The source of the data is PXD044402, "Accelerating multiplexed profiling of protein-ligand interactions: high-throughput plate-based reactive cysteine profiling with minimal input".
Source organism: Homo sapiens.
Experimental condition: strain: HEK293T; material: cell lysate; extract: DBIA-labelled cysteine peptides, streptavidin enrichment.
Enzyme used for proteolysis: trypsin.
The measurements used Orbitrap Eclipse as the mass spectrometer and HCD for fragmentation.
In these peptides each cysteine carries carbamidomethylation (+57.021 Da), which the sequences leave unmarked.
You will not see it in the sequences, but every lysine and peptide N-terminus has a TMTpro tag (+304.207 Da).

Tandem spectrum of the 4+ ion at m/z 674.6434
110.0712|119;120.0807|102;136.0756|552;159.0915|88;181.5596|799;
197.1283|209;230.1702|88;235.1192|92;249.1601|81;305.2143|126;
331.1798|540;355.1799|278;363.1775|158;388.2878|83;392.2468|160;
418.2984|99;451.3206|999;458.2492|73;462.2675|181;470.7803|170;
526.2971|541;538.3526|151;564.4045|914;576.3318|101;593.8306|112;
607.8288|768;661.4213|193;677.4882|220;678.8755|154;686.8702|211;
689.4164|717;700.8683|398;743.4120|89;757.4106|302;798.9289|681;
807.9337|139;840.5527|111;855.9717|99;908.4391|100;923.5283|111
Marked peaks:
451.32,y1
564.40,y2
677.49,y3
840.55,y4
392.25,b1
576.33,b3
689.42,b4
923.53,b6
462.27,b6(2+)
526.30,b7(2+)
607.83,b8(2+)
700.87,b9(2+)
757.41,b10(2+)
807.93,b11(2+)
798.93,b11-H2O(2+)
661.42,a4
235.12,internal PH
363.18,internal PHQ
110.07,H immonium
136.08,Y immonium
159.09,W immonium
305.21,whole tag
Top candidate: SPSIPHQYWLTLQYLLK [0.99]
Modifications: only the fixed ones; Calculated mass: 2694.5394 Da; Explained intensity: 69%; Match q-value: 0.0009; From protein: Phosphatidylinositol 3-kinase regulatory subunit alpha (PIK3R1, P27986); Location: 229-245; Protein's organism: Homo sapiens